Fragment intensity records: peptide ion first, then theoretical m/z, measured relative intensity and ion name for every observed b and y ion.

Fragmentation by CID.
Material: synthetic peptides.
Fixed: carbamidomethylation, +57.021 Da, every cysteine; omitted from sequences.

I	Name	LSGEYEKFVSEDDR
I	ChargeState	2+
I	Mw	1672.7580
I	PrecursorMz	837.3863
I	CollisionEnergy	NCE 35
m=258.145;h=1 "b3"
m=290.146;h=43 "y2"
m=387.187;h=5 "b4"
m=404.198;h=1 "b7(2+)"
m=405.173;h=10 "y3"
m=434.196;h=1 "y7(2+)"
m=477.732;h=1 "b8(2+)"
m=498.243;h=5 "y8(2+)"
m=527.266;h=1 "b9(2+)"
m=534.215;h=7 "y4"
m=550.251;h=6 "b5"
m=562.765;h=1 "y9(2+)"
m=570.782;h=1 "b10(2+)"
m=621.247;h=59 "y5"
m=635.304;h=1 "b11(2+)"
m=644.296;h=14 "y10(2+)"
m=679.293;h=14 "b6"
m=692.817;h=1 "b12(2+)"
m=708.818;h=6 "y11(2+)"
m=720.316;h=59 "y6"
m=737.328;h=46 "y12(2+)"
m=750.330;h=1 "b13(2+)"
m=780.844;h=36 "y13(2+)"
m=807.388;h=16 "b7"
m=867.384;h=100 "y7"
m=954.457;h=26 "b8"
m=995.479;h=62 "y8"
m=1053.525;h=35 "b9"
m=1124.522;h=30 "y9"
m=1140.557;h=5 "b10"
m=1269.600;h=7 "b11"
m=1287.585;h=25 "y10"
m=1384.627;h=55 "b12"
m=1416.628;h=1 "y11"
m=1473.649;h=4 "y12"
m=1499.654;h=19 "b13"
m=1560.681;h=1 "y13"

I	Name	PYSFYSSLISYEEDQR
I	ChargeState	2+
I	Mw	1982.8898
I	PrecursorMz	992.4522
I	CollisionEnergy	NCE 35
m=303.178;h=8 "y2"
m=348.155;h=3 "b3"
m=418.204;h=3 "y3"
m=495.224;h=3 "b4"
m=520.238;h=1 "y8(2+)"
m=547.247;h=6 "y4"
m=576.780;h=1 "y9(2+)"
m=620.296;h=1 "y10(2+)"
m=658.287;h=8 "b5"
m=676.290;h=19 "y5"
m=745.319;h=5 "b6"
m=745.344;h=5 "y12(2+)"
m=818.878;h=1 "y13(2+)"
m=832.351;h=2 "b7"
m=839.353;h=23 "y6"
m=862.394;h=1 "y14(2+)"
m=926.385;h=100 "y7"
m=943.926;h=1 "y15(2+)"
m=945.435;h=11 "b8"
m=1039.469;h=51 "y8"
m=1058.519;h=23 "b9"
m=1145.551;h=7 "b10"
m=1152.553;h=15 "y9"
m=1239.585;h=19 "y10"
m=1308.615;h=3 "b11"
m=1326.617;h=31 "y11"
m=1437.657;h=3 "b12"
m=1489.681;h=12 "y12"
m=1566.700;h=3 "b13"
m=1636.749;h=5 "y13"
m=1681.727;h=10 "b14"
m=1723.781;h=7 "y14"
m=1809.785;h=1 "b15"
m=1886.844;h=1 "y15"

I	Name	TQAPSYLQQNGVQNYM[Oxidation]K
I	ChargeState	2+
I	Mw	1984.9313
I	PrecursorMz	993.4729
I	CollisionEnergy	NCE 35
m=294.148;h=12 "y2"
m=301.151;h=13 "b3"
m=398.203;h=1 "b4"
m=457.212;h=33 "y3"
m=485.227;h=8 "y8(2+)"
m=485.235;h=8 "b5"
m=571.254;h=87 "y4"
m=613.285;h=15 "y10(2+)"
m=648.299;h=35 "b6"
m=699.313;h=100 "y5"
m=761.383;h=61 "b7"
m=794.875;h=9 "y13(2+)"
m=798.381;h=18 "y6"
m=855.403;h=99 "y7"
m=889.441;h=48 "b8"
m=942.949;h=3 "y16(2+)"
m=969.446;h=89 "y8"
m=1017.500;h=29 "b9"
m=1097.504;h=83 "y9"
m=1131.543;h=37 "b10"
m=1188.564;h=12 "b11"
m=1225.563;h=90 "y10"
m=1287.633;h=46 "b12"
m=1338.647;h=70 "y11"
m=1415.691;h=24 "b13"
m=1501.710;h=20 "y12"
m=1529.734;h=9 "b14"
m=1588.742;h=4 "y13"
m=1685.795;h=22 "y14"
m=1692.798;h=6 "b15"
m=1756.832;h=5 "y15"
m=1839.833;h=1 "b16"

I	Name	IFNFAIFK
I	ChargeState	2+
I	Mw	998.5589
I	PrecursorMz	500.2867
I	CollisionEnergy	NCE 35
m=147.113;h=1 "y1"
m=261.160;h=26 "b2"
m=294.181;h=6 "y2"
m=313.189;h=1 "y5(2+)"
m=370.211;h=1 "y6(2+)"
m=375.203;h=5 "b3"
m=407.265;h=3 "y3"
m=443.745;h=2 "y7(2+)"
m=478.302;h=6 "y4"
m=522.271;h=2 "b4"
m=593.308;h=2 "b5"
m=625.371;h=14 "y5"
m=706.392;h=4 "b6"
m=739.414;h=100 "y6"
m=853.461;h=2 "b7"
m=886.482;h=20 "y7"

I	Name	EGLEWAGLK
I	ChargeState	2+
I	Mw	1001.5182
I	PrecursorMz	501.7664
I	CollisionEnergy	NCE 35
m=147.113;h=4 "y1"
m=187.071;h=2 "b2"
m=260.197;h=4 "y2"
m=287.671;h=1 "y5(2+)"
m=300.155;h=2 "b3"
m=317.218;h=38 "y3"
m=352.192;h=2 "y6(2+)"
m=388.255;h=63 "y4"
m=408.734;h=10 "y7(2+)"
m=429.198;h=4 "b4"
m=437.245;h=1 "y8(2+)"
m=574.335;h=100 "y5"
m=615.277;h=1 "b5"
m=686.314;h=3 "b6"
m=703.377;h=26 "y6"
m=743.336;h=1 "b7"
m=816.461;h=2 "y7"
m=856.420;h=2 "b8"
m=873.483;h=1 "y8"